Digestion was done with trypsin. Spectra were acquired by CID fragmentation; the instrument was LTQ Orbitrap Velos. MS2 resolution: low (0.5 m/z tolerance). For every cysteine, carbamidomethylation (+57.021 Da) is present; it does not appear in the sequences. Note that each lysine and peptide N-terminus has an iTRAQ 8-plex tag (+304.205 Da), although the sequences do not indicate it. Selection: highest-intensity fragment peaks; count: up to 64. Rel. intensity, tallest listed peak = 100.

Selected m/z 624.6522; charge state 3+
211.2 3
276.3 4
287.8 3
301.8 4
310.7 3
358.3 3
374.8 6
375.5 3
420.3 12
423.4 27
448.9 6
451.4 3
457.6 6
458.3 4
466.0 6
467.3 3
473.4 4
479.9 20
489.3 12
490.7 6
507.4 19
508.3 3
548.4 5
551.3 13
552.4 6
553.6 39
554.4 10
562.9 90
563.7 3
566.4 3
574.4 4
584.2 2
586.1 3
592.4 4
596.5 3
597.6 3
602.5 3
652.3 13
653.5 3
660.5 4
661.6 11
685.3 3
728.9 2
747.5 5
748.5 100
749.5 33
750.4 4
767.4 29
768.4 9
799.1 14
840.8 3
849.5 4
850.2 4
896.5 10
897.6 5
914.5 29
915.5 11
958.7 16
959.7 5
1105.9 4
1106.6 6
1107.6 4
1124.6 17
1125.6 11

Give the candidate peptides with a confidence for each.
DSIQPLFDTQM(+15.99)TR (99%)

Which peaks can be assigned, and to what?
- 276.3: y2 +TR
- 423.4: y3 +M(+15.99)
- 551.3: y4 +Q
- 652.3: y5 +T
- 767.4: y6 +D
- 914.5: y7 +F
- 1124.6: y9 +PL
- 562.9: y9^2
- 420.3: b1 +D
- 507.4: b2 +S
- 748.5: b4 +IQ
- 958.7: b6 +PL
- 479.9: b6^2
- 553.6: b7^2 +F
- 661.6: b9^2 +DT
- 799.1: b11^2 +QM(+15.99)
- 849.5: b12^2 +T
- 896.5: y7-18
- 1106.6: y9-18
- 489.3: b2-18
- 592.4: a3
- 508.3: b2 13C
- 552.4: y4 13C
- 749.5: b4 13C
- 768.4: y6 13C
- 897.6: y7-18 13C
- 915.5: y7 13C
- 959.7: b6 13C
- 1107.6: y9-18 13C
- 1125.6: y9 13C

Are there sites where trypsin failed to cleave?
None present.

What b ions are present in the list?
b1, b2, b4, b6, b7, b9, b11 and b12.